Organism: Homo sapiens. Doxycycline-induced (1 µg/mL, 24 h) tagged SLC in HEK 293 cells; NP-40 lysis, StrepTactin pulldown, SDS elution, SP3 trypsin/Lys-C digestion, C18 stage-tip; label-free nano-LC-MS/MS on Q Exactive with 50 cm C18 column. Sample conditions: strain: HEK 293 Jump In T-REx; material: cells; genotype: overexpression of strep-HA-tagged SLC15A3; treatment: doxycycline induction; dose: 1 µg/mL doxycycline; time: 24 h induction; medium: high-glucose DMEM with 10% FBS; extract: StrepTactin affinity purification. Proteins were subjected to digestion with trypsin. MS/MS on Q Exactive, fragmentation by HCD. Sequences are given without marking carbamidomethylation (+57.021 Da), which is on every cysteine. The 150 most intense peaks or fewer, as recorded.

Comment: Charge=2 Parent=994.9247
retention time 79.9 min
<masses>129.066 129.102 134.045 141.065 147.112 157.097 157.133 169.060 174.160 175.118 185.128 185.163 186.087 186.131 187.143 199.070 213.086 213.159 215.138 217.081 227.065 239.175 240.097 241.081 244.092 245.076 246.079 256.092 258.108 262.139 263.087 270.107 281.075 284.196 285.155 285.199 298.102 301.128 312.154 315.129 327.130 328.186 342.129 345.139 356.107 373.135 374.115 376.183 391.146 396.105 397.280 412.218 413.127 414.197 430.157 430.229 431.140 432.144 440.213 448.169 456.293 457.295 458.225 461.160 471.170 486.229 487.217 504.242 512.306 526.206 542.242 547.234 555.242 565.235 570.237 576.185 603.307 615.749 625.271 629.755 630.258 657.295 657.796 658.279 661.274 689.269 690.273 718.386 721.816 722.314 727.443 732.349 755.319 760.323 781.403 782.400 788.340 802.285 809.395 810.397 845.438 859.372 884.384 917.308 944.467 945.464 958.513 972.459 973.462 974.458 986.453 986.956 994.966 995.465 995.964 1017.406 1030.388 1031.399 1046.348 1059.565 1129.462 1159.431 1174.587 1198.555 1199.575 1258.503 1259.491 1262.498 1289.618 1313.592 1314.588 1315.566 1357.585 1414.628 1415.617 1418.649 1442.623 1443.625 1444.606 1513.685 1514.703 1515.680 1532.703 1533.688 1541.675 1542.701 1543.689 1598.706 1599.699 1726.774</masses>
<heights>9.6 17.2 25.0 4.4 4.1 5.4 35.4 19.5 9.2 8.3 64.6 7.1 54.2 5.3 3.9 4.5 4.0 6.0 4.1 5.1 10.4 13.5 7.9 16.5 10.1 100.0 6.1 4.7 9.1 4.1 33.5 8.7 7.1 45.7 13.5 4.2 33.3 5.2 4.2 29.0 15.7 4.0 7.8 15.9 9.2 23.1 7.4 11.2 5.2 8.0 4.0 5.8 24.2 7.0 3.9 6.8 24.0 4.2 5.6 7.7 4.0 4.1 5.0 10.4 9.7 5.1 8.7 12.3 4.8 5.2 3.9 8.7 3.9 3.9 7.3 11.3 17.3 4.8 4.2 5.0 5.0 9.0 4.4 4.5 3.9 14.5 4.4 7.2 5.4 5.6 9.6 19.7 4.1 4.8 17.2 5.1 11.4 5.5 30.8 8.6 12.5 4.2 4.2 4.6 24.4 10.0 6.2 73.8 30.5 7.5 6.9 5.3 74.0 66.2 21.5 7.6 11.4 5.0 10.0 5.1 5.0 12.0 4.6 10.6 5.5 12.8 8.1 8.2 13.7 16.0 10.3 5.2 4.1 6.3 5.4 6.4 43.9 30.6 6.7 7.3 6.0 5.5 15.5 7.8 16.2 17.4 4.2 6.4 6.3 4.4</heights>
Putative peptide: ALVLDCHYPEDEVGQED - 99%
Formula: C84H125N21O33S
Mass error: -6.1 ppm
Share of listed intensity explained: 53%
Bonds covered: 13 of 16
Protein's organism: Homo sapiens
Neutral mass: 1987.835 Da
Peptide ends: one end was not made by the enzyme
Annotation: 134.045 = y1 +D; 263.087 = y2 +E; 391.146 = y3 +Q; 448.169 = y4 +G; 547.234 = y5 +V; 1017.406 = y9; 185.128 = b2 +AL; 284.196 = b3 +V; 397.280 = b4 +L; 512.306 = b5 +D; 809.395 = b7 +CH; 972.459 = b8 +Y; 1198.555 = b10 +PE; 1313.592 = b11 +D; 657.295 = b11++; 1442.623 = b12 +E; 721.816 = b12++; 1598.706 = b14 +VG; 1726.774 = b15 +Q; 245.076 = y2-H2O; 373.135 = y3-H2O; 374.115 = y3-NH3; 430.157 = y4-H2O; 431.140 = y4-NH3; 157.133 = a2; 781.403 = a7; 944.467 = a8; 1414.628 = a12; 129.102 = VG-CO internal; 157.097 = VG internal; 185.163 = LV-CO internal; 186.087 = GQ internal; 213.159 = LV internal; 240.097 = QE-H2O internal; 258.108 = QE internal; 285.155 = VGQ internal; 301.128 = HY internal; 315.129 = GQE internal; 328.186 = VLD internal; 342.129 = PED internal; 414.197 = EVGQ internal; 461.160 = CHY internal; 471.170 = PEDE internal; 526.206 = LDCH internal; 570.237 = PEDEV internal; 576.185 = DCHY internal; 186.131 = b2 13C; 246.079 = y2-H2O 13C; 285.199 = b3 13C; 432.144 = y4-NH3 13C; 657.796 = b11++ 13C; 722.314 = b12++ 13C; 782.400 = a7 13C; 810.397 = b7 13C; 945.464 = a8 13C; 973.462 = b8 13C; 974.458 = b8 13C2; 1314.588 = b11 13C; 1443.625 = b12 13C; 1599.699 = b14 13C